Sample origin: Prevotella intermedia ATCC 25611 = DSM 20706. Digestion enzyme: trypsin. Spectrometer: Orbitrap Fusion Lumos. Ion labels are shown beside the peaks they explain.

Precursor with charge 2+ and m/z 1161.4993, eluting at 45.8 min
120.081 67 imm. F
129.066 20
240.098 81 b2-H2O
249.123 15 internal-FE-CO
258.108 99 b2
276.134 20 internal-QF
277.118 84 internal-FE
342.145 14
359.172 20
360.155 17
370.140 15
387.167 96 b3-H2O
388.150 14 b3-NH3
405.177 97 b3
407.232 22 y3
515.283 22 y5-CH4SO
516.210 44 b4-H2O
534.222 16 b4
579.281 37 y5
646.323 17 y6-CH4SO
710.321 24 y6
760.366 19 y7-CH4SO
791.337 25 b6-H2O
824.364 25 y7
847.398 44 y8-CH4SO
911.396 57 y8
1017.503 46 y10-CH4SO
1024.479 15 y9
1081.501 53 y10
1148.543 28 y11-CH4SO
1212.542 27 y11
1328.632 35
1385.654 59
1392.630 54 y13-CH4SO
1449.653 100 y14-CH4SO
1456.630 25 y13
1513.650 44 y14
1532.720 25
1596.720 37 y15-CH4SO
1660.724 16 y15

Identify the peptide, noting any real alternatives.
EQFEQFGPM[+15.9949]MGLSNMGDM[+15.9949]IK (0.95)